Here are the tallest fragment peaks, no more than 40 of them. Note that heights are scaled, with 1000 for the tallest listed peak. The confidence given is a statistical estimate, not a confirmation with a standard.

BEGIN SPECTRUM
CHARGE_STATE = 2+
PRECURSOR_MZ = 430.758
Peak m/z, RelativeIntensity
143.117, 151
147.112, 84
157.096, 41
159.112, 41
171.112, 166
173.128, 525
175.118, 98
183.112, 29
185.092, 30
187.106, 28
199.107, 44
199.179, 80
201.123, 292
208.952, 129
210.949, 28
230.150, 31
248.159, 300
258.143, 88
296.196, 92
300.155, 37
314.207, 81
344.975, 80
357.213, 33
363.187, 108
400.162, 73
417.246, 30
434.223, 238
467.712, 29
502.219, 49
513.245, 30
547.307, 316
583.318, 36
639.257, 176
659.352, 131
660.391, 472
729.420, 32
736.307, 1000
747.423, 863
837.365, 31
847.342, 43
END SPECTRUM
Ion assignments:
m/z 147.112: y1 +K
m/z 248.159: y2 +T
m/z 363.187: y3 +D
m/z 434.223: y4 +A
m/z 547.307: y5 +L
m/z 660.391: y6 +L
m/z 747.423: y7 +S
m/z 201.123: b2 +IS
m/z 314.207: b3 +L
m/z 230.150: y2-H2O
m/z 183.112: b2-H2O
m/z 296.196: b3-H2O
m/z 173.128: a2
m/z 300.155: internal LAD
ID: ISLLADTK (0.99)
PTMs: none | Calculated mass: 859.5015 Da | Share of listed intensity explained: 56% | Organism: Homo sapiens | Observed mass: 859.501 Da | Peptide ends: one end was not made by the enzyme

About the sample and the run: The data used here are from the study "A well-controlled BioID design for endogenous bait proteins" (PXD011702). Biological source: Homo sapiens. The study develops a BioID proximity-labelling design for endogenous p53 in which a T2A-BirA* module is knocked into the TP53 locus and a base editor converts T2A cleavage into a p53-BirA* fusion, giving isogenic control and bait populations. Endogenous-design samples are compared with forced overexpression of p53-BirA* and parental controls by label-free quantification after doxorubicin treatment, in biological triplicate. The digest was prepared with trypsin. The spectra were recorded on Q Exactive. Charge deconvolution was applied to those fragments whose charge was readable.